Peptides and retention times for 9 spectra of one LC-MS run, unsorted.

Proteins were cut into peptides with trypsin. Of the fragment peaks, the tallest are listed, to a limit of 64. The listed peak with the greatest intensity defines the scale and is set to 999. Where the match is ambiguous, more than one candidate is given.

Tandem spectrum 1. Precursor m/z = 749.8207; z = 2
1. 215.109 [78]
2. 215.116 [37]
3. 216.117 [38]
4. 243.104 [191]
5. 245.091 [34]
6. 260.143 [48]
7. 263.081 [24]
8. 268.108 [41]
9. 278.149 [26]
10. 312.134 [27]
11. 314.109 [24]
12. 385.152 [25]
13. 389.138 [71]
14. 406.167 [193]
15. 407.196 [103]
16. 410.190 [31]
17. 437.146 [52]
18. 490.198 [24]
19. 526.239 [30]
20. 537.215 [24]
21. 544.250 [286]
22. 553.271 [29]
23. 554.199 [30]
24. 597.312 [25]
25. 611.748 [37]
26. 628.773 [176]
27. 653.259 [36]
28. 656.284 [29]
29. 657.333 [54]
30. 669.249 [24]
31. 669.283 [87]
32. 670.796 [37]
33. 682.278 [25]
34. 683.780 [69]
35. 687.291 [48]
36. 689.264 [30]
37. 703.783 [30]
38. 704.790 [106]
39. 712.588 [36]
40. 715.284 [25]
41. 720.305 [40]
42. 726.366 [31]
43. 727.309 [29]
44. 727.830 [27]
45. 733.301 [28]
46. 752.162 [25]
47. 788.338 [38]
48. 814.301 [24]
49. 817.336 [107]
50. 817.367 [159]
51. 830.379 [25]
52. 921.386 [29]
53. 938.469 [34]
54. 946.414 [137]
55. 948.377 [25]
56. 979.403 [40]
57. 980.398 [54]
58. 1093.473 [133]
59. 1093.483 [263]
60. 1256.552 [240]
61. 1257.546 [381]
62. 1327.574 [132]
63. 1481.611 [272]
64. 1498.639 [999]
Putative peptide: [Carbamidomethyl]-NAYFEC[Carbamidomethyl]IHEMK (prob. 0.90)
Fragment assignments:
1498.64,precursor
544.25,y4
1093.48,y8
1256.55,y9
406.17,b3
628.77,y9++
817.37,y6
946.41,y7
1327.57,y10
407.20,y3
389.14,b3-NH3
657.33,y5
437.15,int. FEC[Carbamidomethyl]
260.14,y2-H2O
215.12,a2
526.24,y4-H2O
278.15,y2
682.28,b5
Recorded at 34.2 min

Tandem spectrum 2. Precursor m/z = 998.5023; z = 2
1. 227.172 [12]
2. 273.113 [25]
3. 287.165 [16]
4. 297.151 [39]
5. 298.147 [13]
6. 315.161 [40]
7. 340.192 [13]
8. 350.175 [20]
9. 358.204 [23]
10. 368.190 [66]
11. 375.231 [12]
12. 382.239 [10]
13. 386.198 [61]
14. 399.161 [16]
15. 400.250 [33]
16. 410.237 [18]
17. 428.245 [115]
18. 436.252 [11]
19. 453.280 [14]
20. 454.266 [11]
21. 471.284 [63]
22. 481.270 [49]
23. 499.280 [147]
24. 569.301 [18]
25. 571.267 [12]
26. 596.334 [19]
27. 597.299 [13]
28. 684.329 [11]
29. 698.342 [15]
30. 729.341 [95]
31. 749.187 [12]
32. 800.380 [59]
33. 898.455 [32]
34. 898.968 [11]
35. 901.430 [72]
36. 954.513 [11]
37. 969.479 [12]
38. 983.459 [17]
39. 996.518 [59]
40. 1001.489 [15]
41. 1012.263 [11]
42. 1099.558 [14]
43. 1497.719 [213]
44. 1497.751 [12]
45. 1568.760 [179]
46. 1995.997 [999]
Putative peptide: GGSLIAPDWVVTAGHC[Carbamidomethyl]ISR (prob. 0.99)
Fragment assignments:
1996.00,precursor
1497.72,y13
1568.76,y14
499.28,b6
428.25,b5
729.34,y6
901.43,y8
800.38,y7
996.52,b10
481.27,b6-H2O
315.16,b4
297.15,b4-H2O
400.25,a5
358.20,y3-NH3
596.33,b7
410.24,b5-H2O
983.46,y9-NH3
399.16,int. PDW
698.34,int. PDWVVT
1099.56,y10
597.30,int. PDWVV
227.17,int. LI
375.23,y3
Recorded at 60.8 min

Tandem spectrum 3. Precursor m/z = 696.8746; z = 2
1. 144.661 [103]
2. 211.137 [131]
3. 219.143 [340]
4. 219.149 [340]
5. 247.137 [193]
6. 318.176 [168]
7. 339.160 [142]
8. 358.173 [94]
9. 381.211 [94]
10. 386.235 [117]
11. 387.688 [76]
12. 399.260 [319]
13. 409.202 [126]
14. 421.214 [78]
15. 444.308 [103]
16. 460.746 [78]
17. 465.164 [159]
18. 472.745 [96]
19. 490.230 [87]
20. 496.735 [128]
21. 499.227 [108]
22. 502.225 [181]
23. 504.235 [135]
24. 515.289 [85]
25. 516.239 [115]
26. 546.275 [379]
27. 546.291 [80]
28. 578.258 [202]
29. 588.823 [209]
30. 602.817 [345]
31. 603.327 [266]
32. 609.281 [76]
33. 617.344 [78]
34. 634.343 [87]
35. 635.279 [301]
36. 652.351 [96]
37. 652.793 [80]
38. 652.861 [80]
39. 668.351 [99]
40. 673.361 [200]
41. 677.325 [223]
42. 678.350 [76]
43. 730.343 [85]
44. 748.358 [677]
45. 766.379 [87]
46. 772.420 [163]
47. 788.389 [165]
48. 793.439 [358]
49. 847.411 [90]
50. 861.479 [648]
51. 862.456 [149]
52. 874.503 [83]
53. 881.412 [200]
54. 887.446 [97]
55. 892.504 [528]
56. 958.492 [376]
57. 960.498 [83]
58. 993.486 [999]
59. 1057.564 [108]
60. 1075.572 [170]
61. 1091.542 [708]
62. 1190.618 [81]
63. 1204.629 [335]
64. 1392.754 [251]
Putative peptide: FVAVDPHDIPIVA (prob. 0.99)
Fragment assignments:
1091.54,b10
861.48,y8
546.28,b10++
958.49,y9-H2O
602.82,b11++
219.15,a2
1204.63,b11
399.26,y4
673.36,int. PHDIPI
881.41,b8
1075.57,y10
318.18,b3
1057.56,y10-H2O
652.35,b12++
766.38,b7
Recorded at 68.6 min

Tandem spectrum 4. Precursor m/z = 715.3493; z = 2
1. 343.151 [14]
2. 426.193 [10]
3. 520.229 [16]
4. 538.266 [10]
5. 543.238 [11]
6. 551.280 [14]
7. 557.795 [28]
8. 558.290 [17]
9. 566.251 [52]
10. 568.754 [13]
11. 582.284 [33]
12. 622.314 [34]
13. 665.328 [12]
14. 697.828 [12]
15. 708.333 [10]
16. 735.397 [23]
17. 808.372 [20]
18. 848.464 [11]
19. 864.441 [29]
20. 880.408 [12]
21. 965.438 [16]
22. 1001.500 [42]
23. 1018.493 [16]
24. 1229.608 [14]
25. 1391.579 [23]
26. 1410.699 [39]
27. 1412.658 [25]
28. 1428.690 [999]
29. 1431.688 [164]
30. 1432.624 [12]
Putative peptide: AEDLHELAEQFK (prob. 0.99)
Fragment assignments:
566.25,b5
1001.50,y8
622.31,y5
864.44,y7
557.80,y9++
735.40,y6
808.37,b7
551.28,y4
1229.61,y10
568.75,b10++
Recorded at 42.5 min

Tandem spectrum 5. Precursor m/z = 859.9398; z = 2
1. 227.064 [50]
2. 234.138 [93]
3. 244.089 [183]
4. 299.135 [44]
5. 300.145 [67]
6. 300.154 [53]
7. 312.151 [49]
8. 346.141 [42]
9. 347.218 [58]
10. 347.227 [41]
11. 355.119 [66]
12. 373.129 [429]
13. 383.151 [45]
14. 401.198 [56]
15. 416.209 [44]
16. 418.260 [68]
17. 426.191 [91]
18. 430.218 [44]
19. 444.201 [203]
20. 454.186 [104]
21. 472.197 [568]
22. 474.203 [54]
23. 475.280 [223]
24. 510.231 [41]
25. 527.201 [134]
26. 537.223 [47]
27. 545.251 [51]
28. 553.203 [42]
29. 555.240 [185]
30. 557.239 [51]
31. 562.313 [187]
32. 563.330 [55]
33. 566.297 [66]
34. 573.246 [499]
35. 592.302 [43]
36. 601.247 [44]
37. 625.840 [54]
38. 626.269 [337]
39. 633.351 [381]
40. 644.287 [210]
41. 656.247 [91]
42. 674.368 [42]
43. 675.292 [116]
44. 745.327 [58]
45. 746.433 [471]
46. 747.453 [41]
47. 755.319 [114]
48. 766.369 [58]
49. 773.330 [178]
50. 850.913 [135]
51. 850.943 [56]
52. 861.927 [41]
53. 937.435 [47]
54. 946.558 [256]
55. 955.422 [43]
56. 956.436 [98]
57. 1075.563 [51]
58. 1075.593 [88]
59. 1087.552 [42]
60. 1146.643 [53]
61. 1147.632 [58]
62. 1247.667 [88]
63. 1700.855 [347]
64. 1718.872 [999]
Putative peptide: DGAEVTAESLLASGAISK (prob. 0.99)
Fragment assignments:
1718.87,precursor
472.20,b5
573.25,b6
746.43,y8
373.13,b4
633.35,y7
626.27,b7-H2O
946.56,y10
475.28,y5
644.29,b7
562.31,y6
555.24,b6-H2O
244.09,b3
773.33,b8
755.32,b8-H2O
454.19,b5-H2O
234.14,y2
1075.59,y11
1247.67,y13
418.26,y4
355.12,b4-H2O
745.33,a8
850.94,precursor-H2O++
401.20,int. AEVT
300.15,int. AEV
1146.64,y12
545.25,a6
955.42,b10-H2O
347.23,y3
Recorded at 60.8 min

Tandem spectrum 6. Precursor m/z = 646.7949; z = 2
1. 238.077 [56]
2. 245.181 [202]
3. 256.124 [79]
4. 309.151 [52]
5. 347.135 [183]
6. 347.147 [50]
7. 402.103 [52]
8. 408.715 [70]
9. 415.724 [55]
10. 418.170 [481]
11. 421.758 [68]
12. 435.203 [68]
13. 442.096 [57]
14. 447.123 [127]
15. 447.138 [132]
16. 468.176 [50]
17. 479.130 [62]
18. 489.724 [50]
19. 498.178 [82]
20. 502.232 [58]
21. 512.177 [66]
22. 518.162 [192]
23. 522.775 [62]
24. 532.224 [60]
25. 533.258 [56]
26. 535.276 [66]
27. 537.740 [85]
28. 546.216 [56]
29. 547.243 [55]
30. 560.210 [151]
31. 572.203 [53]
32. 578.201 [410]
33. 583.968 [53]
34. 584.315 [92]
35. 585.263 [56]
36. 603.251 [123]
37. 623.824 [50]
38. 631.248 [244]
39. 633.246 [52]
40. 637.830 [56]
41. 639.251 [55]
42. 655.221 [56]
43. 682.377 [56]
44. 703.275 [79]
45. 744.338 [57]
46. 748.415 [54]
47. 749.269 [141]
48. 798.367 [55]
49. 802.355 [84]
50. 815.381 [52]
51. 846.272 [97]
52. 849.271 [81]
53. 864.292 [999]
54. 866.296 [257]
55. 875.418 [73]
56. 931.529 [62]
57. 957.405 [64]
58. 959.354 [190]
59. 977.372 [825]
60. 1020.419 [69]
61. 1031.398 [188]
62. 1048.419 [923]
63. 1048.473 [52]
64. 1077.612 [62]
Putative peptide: SC[Carbamidomethyl]VAC[Carbamidomethyl]GNDIALI (prob. 0.99)
Fragment assignments:
864.29,b8
1048.42,b10
977.37,b9
418.17,b4
578.20,b5
245.18,y2
959.35,b9-H2O
1031.40,b10-NH3
347.14,b3
749.27,b7
447.12,int. C[Carbamidomethyl]GND
846.27,b8-H2O
875.42,y8
1020.42,a10
Recorded at 57.2 min

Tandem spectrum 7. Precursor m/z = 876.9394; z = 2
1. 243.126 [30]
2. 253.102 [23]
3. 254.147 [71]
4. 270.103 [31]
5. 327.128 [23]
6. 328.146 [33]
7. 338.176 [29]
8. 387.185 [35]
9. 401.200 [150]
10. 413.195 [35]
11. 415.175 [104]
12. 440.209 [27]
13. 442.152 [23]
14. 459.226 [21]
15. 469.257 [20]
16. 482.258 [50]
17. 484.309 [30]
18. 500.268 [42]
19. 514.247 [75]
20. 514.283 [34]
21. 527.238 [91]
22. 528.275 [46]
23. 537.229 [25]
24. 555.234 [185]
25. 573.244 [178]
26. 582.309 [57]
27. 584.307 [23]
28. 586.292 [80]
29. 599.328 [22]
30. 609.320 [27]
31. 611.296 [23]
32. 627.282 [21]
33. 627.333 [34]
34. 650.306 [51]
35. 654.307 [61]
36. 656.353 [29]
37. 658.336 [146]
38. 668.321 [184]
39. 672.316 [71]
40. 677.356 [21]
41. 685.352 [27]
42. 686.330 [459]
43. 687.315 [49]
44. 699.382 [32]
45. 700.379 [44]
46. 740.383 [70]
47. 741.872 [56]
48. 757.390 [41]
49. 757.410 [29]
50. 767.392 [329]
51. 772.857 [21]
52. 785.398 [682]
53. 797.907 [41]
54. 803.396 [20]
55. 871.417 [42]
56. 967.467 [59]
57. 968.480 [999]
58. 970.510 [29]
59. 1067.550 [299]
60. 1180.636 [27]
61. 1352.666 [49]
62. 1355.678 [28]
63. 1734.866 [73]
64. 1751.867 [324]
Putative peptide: GTLEGDIVPGDITFYR (prob. 0.99)
Fragment assignments:
968.48,y8
785.40,b8
686.33,b7
767.39,b8-H2O
1067.55,y9
555.23,b6-H2O
668.32,b7-H2O
573.24,b6
401.20,b4
658.34,a7
586.29,y4
254.15,b3-H2O
582.31,y10-NH3++
1352.67,y12
871.42,y7
797.91,y14++
387.19,int. GDIT
699.38,y5
338.18,y2
440.21,b5-H2O
1180.64,y10
Recorded at 68.4 min

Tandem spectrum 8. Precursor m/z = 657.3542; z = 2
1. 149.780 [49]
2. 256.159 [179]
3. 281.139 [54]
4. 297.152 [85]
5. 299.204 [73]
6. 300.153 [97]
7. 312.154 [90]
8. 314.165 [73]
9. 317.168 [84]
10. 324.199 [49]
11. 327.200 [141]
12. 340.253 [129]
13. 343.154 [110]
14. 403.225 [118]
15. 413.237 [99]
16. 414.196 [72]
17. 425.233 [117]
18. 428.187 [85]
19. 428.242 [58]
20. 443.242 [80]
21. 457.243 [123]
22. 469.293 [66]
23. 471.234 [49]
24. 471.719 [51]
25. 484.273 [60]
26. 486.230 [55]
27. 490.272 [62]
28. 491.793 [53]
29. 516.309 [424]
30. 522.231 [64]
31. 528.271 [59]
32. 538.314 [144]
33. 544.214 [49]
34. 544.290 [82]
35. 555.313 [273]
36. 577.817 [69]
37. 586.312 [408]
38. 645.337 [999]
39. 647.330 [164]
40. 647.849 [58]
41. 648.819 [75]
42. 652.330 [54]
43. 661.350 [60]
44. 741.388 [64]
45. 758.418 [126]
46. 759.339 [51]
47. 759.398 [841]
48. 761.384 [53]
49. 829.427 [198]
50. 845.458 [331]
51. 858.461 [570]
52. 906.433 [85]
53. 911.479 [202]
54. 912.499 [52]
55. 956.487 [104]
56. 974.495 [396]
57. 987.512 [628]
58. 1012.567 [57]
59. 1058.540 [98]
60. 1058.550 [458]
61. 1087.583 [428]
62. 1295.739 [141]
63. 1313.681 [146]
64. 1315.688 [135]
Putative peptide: AALAEVNELLDR (prob. 0.99)
Fragment assignments:
759.40,y6
987.51,y8
858.46,y7
1058.55,y9
516.31,y4
586.31,y10++
555.31,b6
911.48,b9
327.20,b4
403.23,y3
413.24,int. LAEV
300.15,int. AEV
299.20,a4
414.20,int. AEVN
577.82,y10-NH3++
741.39,y6-H2O
652.33,b7-NH3
Recorded at 56.8 min

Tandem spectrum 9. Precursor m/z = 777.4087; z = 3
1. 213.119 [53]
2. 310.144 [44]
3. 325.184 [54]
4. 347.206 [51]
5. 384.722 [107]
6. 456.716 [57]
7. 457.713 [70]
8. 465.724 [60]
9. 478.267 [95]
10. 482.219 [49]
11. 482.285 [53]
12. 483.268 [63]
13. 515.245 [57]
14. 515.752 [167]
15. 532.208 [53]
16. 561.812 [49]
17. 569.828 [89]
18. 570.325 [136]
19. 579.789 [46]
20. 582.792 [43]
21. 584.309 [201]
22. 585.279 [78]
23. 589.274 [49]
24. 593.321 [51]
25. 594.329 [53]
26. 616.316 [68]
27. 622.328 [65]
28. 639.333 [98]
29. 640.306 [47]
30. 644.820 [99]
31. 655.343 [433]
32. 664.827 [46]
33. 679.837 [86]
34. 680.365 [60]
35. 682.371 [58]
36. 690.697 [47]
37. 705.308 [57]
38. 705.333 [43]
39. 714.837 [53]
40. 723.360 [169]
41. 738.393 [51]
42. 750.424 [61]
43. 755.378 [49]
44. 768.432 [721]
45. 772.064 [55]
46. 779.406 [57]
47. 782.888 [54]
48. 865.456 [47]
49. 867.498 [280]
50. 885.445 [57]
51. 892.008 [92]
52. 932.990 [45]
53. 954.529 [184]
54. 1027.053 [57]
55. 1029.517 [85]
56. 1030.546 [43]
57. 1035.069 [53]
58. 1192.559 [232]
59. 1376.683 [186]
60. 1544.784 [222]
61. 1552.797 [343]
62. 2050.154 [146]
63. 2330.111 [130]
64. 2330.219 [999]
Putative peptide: FNGTERPGAVYLASVLATHAQK (prob. 0.99)
Fragment assignments:
2330.22,precursor
768.43,y7
655.34,y6
867.50,y8
1192.56,b11
1544.78,b15-H2O
584.31,y5
1376.68,b13
954.53,y9
723.36,b14-H2O++
384.72,y7++
644.82,b12-NH3++
569.83,y11++
679.84,b13-H2O++
1029.52,b10
483.27,y4
750.42,y7-H2O
465.72,b9++
456.72,b9-H2O++
325.18,int. PGAV
532.21,b5-NH3
1035.07,y20++
865.46,b17-NH3++
705.33,b6
Recorded at 50.9 min